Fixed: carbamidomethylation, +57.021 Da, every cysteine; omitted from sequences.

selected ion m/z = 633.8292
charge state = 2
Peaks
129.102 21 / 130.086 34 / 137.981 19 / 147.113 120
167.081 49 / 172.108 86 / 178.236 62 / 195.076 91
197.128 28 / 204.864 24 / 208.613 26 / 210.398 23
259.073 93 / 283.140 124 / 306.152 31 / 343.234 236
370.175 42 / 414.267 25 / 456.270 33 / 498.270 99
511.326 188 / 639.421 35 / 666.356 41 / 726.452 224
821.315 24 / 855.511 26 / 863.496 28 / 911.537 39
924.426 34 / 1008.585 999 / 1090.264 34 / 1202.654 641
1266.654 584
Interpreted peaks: y1 +K (147.113), y3 +PV (343.234), y4 +A (414.267), y5 +P (511.326), y6 +K (639.421), y7 +S (726.452), y9 +GQ (911.537), y9++ (456.270), y10 +P (1008.585), b2 +(-17.03)-QM(+15.99) (259.073), b9 (924.426), y1-H2O (129.102), y1-NH3 (130.086), b2-CH4SO (195.076), precursor (1266.654), int. PV (197.128), int. PGQ (283.140), int. PGQS (370.175), int. PGQSK (498.270)
Best candidate: (-17.03)-QM(+15.99)PGQSKPAPVK (almost certain)
Molecular formula: C55H91N15O17S
Calculated monoisotopic mass: 1265.6438 Da
Precursor error: +0.0 ppm
Source protein: Bifunctional glutamate/proline--tRNA ligase (LOC113498448, A0A7E5W0U1)
Residues: 710-721
Protein's organism: Trichoplusia ni
Neutral mass: 1265.644 Da

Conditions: The study covers Spodoptera frugiperda and Trichoplusia ni. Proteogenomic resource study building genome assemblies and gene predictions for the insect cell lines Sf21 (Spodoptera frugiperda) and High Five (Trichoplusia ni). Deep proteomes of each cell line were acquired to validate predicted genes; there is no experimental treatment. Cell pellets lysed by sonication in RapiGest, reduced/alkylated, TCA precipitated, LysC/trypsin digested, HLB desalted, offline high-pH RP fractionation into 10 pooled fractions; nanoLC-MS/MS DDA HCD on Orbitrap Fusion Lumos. The protein sample was treated with trypsin for digestion. The software merged each recognised isotope cluster into one peak at charge 1.